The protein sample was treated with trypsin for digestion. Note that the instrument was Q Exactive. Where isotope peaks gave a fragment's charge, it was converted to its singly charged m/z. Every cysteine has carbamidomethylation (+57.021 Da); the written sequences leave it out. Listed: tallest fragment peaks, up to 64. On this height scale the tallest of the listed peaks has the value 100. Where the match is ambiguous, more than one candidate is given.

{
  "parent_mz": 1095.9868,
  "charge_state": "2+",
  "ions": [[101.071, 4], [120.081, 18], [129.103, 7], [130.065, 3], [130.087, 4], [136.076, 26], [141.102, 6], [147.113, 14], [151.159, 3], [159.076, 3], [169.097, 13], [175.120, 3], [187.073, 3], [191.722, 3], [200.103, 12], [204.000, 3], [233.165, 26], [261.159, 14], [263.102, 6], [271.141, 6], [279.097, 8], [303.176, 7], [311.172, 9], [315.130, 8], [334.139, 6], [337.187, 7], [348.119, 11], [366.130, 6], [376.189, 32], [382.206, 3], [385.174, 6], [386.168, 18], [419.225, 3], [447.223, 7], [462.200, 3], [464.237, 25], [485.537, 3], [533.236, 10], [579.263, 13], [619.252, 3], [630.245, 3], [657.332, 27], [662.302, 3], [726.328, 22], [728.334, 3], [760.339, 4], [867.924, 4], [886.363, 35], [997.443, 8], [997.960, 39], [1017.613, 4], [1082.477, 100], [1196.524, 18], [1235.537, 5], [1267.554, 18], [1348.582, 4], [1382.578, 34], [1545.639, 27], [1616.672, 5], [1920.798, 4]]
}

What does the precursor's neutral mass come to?
In daltons, 2189.959, from (m/z − 1.00728) × 2.

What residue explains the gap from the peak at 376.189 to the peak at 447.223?
The separation is 71.034, consistent with alanine (A) at residue mass 71.037.

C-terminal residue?
Lysine, i.e. K.

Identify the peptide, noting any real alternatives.
IFDAQAYDANPVCFDSTEK [very high, 99%]

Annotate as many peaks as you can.
m/z 101.071: immonium Q
m/z 120.081: immonium F
m/z 129.103: y1-H2O
m/z 130.087: y1-NH3
m/z 136.076: immonium Y
m/z 147.113: y1
m/z 159.076: internal DA-CO
m/z 187.073: internal DA
m/z 200.103: internal AQ
m/z 233.165: a2
m/z 261.159: b2
m/z 263.102: internal FD
m/z 271.141: internal AQA
m/z 279.097: internal YD
m/z 311.172: internal NPV
m/z 315.130: internal DAQ
m/z 334.139: internal FDA
m/z 376.189: b3
m/z 382.206: internal ANPV
m/z 386.168: internal DAQA
m/z 419.225: a4
m/z 447.223: b4
m/z 462.200: internal FDAQ
m/z 464.237: y4
m/z 533.236: y9-NH3 2+
m/z 579.263: y5
m/z 619.252: internal PVCFD
m/z 726.328: y6
m/z 886.363: y7
m/z 1082.477: y9
m/z 1196.524: y10
m/z 1267.554: y11
m/z 1382.578: y12
m/z 1545.639: y13
m/z 1616.672: y14

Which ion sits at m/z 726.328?
What appears at m/z 726.328 is y6, namely the last 6 residues (FDSTEK), charge 1+.

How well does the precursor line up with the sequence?
Theory gives m/z 1095.9861; the error is then +0.7 ppm.

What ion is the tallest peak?
m/z 1082.477: y9, the last 9 residues (PVCFDSTEK), charge 1+.